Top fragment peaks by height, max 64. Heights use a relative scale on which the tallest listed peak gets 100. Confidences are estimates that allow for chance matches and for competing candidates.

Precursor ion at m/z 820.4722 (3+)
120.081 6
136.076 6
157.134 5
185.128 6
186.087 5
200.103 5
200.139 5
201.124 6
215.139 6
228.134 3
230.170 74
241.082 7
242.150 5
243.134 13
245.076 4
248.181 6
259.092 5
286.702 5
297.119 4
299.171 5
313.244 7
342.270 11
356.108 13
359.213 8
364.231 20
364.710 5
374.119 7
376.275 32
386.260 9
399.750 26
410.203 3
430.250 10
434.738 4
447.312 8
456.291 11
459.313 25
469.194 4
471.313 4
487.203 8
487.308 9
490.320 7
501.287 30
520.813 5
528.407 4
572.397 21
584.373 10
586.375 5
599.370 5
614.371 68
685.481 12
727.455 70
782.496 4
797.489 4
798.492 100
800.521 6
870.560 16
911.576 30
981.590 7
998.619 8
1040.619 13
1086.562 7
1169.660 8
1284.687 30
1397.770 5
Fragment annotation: 376.275 is y1 +K(tmt), 359.213 is b1 +(tmt)-E, 430.250 is b2 +A, 501.287 is b3 +A, 614.371 is b4 +L, 727.455 is b5 +L, 798.492 is b6 +A, 911.576 is b7 +L, 1040.619 is b8 +E, 1169.660 is b9 +E, 1284.687 is b10 +D, 1397.770 is b11 +I, 459.313 is y2-CH4SO, 572.397 is y3-CH4SO, 685.481 is y4-CH4SO, 870.560 is y6-CH4SO, 998.619 is y7-CH4SO, 586.375 is a4, 157.134 is int. AL-CO, 185.128 is int. AL, 186.087 is int. AN, 200.103 is int. QA, 200.139 is int. NL-CO, 215.139 is int. LE-CO, 228.134 is int. NL, 241.082 is int. EE-H2O, 242.150 is int. IQ, 243.134 is int. LE, 245.076 is int. ED, 259.092 is int. EE, 299.171 is int. ANL, 356.108 is int. EED-H2O, 374.119 is int. EED, 487.203 is int. LEED, 230.170 is intact tag
Candidate: (tmt)-EAALLALEEDIQANLIM(ox)K(tmt) (confidence 0.90)
Modifications: a TMT 6/10/11-plex tag on the N-terminus, oxidation on M17 and a TMT 6/10/11-plex tag on K18; Mass error: +7.7 ppm; Explained intensity: 76%; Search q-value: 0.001; From protein: ATPase family gene 2 protein homolog A (AFG2A, Q8NB90); Position in protein: 842-859; Taxon: Homo sapiens

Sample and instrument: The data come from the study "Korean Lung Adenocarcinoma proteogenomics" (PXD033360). Sample species: Homo sapiens. The sample: material: lung tissue; clinical group: never-smoker lung adenocarcinoma without EGFR or ALK alteration; extract: tryptic peptides, high-pH reversed-phase fraction, global proteome; fraction: 21. Peptides were generated by digestion with trypsin. For these measurements the instrument was Q Exactive and fragmentation was done by HCD.